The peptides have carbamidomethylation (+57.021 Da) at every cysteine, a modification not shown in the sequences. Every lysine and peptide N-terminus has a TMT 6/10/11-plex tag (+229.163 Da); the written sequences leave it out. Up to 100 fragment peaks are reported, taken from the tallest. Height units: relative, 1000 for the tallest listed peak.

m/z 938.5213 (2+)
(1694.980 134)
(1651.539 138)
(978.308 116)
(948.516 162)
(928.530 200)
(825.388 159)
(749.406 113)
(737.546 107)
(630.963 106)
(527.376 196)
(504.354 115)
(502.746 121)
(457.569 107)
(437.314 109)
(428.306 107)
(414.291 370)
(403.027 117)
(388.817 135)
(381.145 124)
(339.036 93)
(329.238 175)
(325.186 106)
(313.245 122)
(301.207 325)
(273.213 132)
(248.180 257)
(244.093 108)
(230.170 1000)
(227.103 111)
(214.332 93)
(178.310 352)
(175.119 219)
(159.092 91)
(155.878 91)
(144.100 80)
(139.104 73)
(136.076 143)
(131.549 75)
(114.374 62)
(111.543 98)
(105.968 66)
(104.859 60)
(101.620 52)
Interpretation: AIIGTQDIVFGEIDR
Certainty: fair
Observed mass: 1875.028 Da
Marked peaks: 175.119: y1 | 948.516: y8 | 301.207: b1 | 414.291: b2 | 527.376: b3 | 928.530: b7 | 273.213: a1 | 230.170: cleaved tag

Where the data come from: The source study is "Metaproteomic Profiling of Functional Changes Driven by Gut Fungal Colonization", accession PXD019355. The biological material was derived from Mus musculus. Conditions of this sample: material: jejunal tissue. The peptides come from proteins digested with trypsin. Fragment spectra were generated by HCD and measured on Orbitrap Fusion Lumos.